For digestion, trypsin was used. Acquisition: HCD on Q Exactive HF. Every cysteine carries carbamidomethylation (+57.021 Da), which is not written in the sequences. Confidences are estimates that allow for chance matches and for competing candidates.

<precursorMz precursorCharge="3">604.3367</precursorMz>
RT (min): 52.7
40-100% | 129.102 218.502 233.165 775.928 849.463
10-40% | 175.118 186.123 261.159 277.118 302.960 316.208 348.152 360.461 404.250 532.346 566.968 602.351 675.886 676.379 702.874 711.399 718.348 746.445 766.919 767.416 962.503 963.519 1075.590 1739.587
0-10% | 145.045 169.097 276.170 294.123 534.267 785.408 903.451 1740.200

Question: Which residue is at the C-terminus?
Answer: K, that is, lysine.

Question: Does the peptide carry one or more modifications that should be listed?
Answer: Negative.

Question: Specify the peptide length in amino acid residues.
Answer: Length: 15 residues.

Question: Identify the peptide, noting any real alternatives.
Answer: IFEAFKLTDDVKKEK - almost certain

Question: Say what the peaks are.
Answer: 404.250 (y3 +KEK); 532.346 (y4 +K); 316.208 (y5^2 +V); 746.445 (y6 +D); 962.503 (y8 +TD); 1075.590 (y9 +L); 602.351 (y10^2 +K); 675.886 (y11^2 +F); 711.399 (y12^2 +A); 775.928 (y13^2 +E); 849.463 (y14^2 +F); 261.159 (b2 +IF); 129.102 (y1-18); 766.919 (y13-18^2); 767.416 (y13-17^2); 233.165 (a2); 276.170 (internal-FK); 277.118 (internal-FE); 348.152 (internal-FEA)

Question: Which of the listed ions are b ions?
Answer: b2.

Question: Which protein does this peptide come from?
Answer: Splicing factor 3B subunit 2 (SF3B2, Q13435), residues 389 to 403.

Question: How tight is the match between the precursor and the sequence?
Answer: With a calculated m/z of 604.3365, the error comes to +0.3 ppm.